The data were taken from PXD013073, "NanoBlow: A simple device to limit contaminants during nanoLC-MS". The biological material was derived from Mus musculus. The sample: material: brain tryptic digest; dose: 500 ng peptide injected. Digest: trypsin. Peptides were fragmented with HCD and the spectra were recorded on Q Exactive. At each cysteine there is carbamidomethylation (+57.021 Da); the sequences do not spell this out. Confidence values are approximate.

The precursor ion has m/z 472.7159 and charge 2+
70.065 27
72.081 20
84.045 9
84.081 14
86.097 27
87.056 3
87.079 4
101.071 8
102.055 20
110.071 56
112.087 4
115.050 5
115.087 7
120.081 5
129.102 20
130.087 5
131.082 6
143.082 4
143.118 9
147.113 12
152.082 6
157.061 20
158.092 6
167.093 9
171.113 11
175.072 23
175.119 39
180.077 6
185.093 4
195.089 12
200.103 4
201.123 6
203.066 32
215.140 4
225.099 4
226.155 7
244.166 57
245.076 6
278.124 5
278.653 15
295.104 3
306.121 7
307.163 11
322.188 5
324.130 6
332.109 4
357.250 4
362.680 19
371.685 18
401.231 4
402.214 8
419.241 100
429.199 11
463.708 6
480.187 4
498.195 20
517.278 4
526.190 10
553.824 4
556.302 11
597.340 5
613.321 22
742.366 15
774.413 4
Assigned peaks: 175.119 y1, 322.188 y2, 419.241 y3, 556.302 y4, 278.653 y4++, 613.321 y5, 307.163 y5++, 742.366 y6, 371.685 y6++, 429.199 y7++, 203.066 b2, 332.109 b3, 526.190 b5, 158.092 y1-NH3, 401.231 y3-H2O, 402.214 y3-NH3, 362.680 y6-H2O++, 175.072 a2, 498.195 a5, 463.708 parent-H2O++, 167.093 internal GH-CO, 195.089 internal GH, 245.076 internal DE, 306.121 internal EGH-H2O, 324.130 internal EGH, 70.065 Imm-P, 84.045 Imm-E-H2O, 102.055 Imm-E, 110.071 Imm-H, 112.087 Imm-R-NH3, 120.081 Imm-F
Rank 1: SDEGHPFR
Confidence in the match: near certain
Other possibilities: none close
Modifications: none
Theoretical neutral mass: 943.4148 Da
Error: +2.6 ppm
Protein match: Reticulon-4 (Rtn4, Q99P72)
Neutral mass: 943.417 Da